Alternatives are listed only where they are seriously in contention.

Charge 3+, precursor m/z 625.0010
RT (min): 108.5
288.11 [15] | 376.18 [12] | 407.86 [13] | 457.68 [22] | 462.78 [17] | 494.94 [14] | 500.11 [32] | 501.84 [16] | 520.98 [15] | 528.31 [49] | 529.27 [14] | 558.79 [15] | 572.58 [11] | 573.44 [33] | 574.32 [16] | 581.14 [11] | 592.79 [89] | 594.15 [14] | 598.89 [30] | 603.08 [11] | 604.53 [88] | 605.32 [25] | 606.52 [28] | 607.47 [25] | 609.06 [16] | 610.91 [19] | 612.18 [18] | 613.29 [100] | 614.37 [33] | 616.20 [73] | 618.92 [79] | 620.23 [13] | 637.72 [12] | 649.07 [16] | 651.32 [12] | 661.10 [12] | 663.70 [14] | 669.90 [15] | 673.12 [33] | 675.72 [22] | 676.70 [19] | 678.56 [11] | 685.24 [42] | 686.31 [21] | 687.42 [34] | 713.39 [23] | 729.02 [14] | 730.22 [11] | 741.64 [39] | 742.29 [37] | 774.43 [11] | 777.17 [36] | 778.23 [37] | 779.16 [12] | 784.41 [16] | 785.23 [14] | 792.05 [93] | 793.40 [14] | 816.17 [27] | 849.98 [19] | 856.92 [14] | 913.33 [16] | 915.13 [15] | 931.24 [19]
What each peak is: y2 (288.11), y4 (500.11), y7 (816.17), y8 (931.24), y11++ (616.20), y12++ (673.12), b5 (713.39), b11++ (687.42), b13++ (793.40), b14++ (849.98), precursor-H2O+++ (618.92)
Candidates: {"[+229.1629]-VLSLATQDSDNPDLR": "99%"}
Molecular formula: C76[13C]4H134N21[15N]O29
Theoretical neutral mass: 1871.9792 Da
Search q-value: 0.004
Precursor neutral mass: 1871.981 Da
Order not fixed by the main ion series: V1-S3, T6-Q7, S9-N11, P12-D13

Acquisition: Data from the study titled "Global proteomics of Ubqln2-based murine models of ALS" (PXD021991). Organisms in this study: Homo sapiens and Mus musculus. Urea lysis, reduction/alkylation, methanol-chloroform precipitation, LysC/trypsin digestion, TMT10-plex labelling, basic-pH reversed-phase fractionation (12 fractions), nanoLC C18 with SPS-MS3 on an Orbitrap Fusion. Recorded for this sample: material: hippocampus; tmt channels: Ubqln2 knockout and wild type littermates mixed; method: TMT10-plex SPS-MS3, Orbitrap Fusion; fraction: 6. For digestion, trypsin was used. How were the ions fragmented? By CID. The fragment scans are low resolution (about ±0.5 m/z).